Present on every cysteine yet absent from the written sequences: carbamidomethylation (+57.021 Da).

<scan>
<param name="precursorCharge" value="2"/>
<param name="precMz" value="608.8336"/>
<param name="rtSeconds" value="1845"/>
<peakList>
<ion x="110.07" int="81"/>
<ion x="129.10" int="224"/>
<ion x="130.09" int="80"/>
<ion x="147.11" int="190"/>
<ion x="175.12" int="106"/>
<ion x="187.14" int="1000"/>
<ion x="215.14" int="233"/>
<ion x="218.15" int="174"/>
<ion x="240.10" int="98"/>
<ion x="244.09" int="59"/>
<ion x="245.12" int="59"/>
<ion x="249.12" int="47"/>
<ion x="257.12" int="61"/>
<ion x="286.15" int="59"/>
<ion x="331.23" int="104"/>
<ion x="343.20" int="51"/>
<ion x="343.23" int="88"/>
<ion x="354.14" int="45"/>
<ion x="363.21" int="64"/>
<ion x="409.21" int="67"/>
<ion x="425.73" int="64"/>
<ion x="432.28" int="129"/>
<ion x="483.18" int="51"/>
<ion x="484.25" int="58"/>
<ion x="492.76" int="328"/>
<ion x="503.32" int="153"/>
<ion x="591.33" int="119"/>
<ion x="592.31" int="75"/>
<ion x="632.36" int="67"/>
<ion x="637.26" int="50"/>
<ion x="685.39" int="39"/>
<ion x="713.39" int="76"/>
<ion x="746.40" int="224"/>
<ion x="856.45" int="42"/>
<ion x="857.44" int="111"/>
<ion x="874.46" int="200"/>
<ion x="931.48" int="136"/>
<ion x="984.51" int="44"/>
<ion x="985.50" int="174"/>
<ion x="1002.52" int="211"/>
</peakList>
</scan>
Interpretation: TLQQNEATLAK
Match probability: 0.99
Mods: none
Calculated monoisotopic mass: 1215.6459 Da
Precursor error: +5.5 ppm
Matched intensity: 74%
Cleavages seen: 9 of 10
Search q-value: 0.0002
Source protein: Uncharacterized protein (A0A0F7STH3)
Protein positions: 385-395
Precursor neutral mass: 1215.653 Da
Assigned peaks: 147.11 -> y1, 218.15 -> y2, 331.23 -> y3, 432.28 -> y4, 503.32 -> y5, 632.36 -> y6, 746.40 -> y7, 874.46 -> y8, 1002.52 -> y9, 215.14 -> b2, 343.20 -> b3, 129.10 -> y1-H2O, 130.09 -> y1-NH3, 856.45 -> y8-H2O, 857.44 -> y8-NH3, 984.51 -> y9-H2O, 985.50 -> y9-NH3, 492.76 -> y9-H2O++, 187.14 -> a2, 244.09 -> int. NE, 257.12 -> int. QQ

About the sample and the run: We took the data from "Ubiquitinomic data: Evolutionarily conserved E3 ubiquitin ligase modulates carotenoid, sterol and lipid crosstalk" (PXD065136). The sample was taken from Phaffia rhodozyma. The sample: strain: CBS 6938; genotype: wild type; material: cells; time: 12 h culture; extract: K-ε-GG ubiquitin remnant peptide enrichment. Protein digestion was performed with trypsin. How were the spectra acquired? On Q Exactive HF-X, using HCD.